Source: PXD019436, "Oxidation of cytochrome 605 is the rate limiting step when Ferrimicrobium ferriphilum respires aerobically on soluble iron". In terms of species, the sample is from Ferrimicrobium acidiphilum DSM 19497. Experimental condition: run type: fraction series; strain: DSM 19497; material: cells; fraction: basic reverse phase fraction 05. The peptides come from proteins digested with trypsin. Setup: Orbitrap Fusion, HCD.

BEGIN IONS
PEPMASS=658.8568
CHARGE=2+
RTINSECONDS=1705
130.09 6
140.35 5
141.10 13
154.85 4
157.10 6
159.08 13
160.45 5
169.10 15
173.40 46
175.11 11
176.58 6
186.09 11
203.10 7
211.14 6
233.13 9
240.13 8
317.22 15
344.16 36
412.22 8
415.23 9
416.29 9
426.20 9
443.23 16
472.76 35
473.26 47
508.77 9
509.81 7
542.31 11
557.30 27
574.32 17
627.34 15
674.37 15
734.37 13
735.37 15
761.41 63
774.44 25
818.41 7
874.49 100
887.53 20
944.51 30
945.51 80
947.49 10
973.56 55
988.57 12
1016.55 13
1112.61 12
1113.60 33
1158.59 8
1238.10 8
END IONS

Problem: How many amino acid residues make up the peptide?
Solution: The peptide is 13 residues long.

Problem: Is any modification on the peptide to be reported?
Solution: No reportable modification.

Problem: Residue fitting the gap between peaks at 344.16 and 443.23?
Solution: The gap amounts to 99.07; the matching residue is valine (V) at residue mass 99.07.

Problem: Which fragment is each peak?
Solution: y1-NH3 = 130.09; b2 = 159.08; y3 = 317.22; b4 = 344.16; a5 = 415.23; y4 = 416.29; b5-NH3 = 426.20; b5 = 443.23; y10-H2O++ = 542.31; y6 = 674.37; y7 = 761.41; y8 = 874.49; y9 = 973.56

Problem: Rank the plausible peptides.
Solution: TGGQVISEEVGLK, 99%

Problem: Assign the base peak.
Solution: The identity of the m/z 874.49 peak is y8: the last 8 residues (ISEEVGLK), charge 1+.